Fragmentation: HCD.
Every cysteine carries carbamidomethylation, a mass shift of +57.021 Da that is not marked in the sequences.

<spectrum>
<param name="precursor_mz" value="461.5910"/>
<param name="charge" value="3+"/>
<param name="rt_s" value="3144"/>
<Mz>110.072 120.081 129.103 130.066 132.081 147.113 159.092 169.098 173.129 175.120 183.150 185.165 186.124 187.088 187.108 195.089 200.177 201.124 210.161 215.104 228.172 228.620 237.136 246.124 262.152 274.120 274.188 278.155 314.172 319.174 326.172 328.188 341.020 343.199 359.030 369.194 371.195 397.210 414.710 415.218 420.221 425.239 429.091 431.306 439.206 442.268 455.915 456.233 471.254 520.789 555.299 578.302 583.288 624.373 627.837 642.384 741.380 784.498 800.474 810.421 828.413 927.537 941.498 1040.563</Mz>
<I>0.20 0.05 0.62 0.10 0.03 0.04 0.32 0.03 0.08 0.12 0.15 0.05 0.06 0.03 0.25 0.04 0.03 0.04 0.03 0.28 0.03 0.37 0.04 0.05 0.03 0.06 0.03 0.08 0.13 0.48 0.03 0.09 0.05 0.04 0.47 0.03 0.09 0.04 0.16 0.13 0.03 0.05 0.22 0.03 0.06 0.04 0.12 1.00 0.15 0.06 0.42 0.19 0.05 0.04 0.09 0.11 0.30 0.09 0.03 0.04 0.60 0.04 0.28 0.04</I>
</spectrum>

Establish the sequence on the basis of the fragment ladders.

The neutral mass is 1381.751 Da for the 3+ precursor at m/z 461.5910.

We read the y series from the C-terminus, starting from water plus a proton (19.018):
y1 175.120: +156.102 = R
y2 262.152: +87.032 = S
y3 319.174: +57.022 = G
y4 456.233: +137.059 = H
y5 555.299: +99.066 = V
y6 741.380: +186.081 = W
y7 828.413: +87.033 = S
y8 941.498: +113.085 = L/I
y9 1040.563: +99.065 = V
Whole peptide (MH+) minus the last y ion: 342.20 = a gap consistent with R + W

From the N-terminus, the b series, with one proton (1.007) as its origin:
b2 228.172: +227.165 = a gap consistent with K + V
b3 343.199: +115.027 = D
b4 442.268: +99.069 = V
b6 642.384: +200.116 = a gap consistent with L/I + S, or T + V
b8 927.537: +285.153 = a gap consistent with E + R, or V + W

Reading, N- to C-terminus: [gap 227.165]DVLSWVHGSR (unresolved stretches are given as masses). L = Leu or Ile.

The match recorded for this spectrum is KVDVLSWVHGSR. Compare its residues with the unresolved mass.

The gap of 227.165 is KV, calculated 227.163.
Calculated mass 1381.747 Da; observed 1381.751 Da.

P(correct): 99%
Peak labels:
- H immonium, 110.072
- W immonium, 159.092
- internal LS-CO, 173.129
- y1, 175.120
- internal VD-CO, 187.108
- internal HG, 195.089
- a2, 200.177
- internal LS, 201.124
- b2-H2O, 210.161
- internal VD, 215.104
- b2, 228.172
- y4(2+), 228.620
- internal VH, 237.136
- internal SW-CO, 246.124
- y2, 262.152
- internal SW, 274.120
- y5(2+), 278.155
- internal VDV, 314.172
- y3, 319.174
- b3-NH3, 326.172
- internal DVL, 328.188
- b3, 343.199
- y6(2+), 371.195
- y7(2+), 414.710
- internal DVLS, 415.218
- b4-NH3, 425.239
- y4-NH3, 439.206
- b4, 442.268
- p-NH3(3+), 455.915
- y4, 456.233
- y8(2+), 471.254
- y9(2+), 520.789
- y5, 555.299
- y10(2+), 578.302
- b6-H2O, 624.373
- y11(2+), 627.837
- b6, 642.384
- y6, 741.380
- y7, 828.413
- b8, 927.537
- y8, 941.498
- y9, 1040.563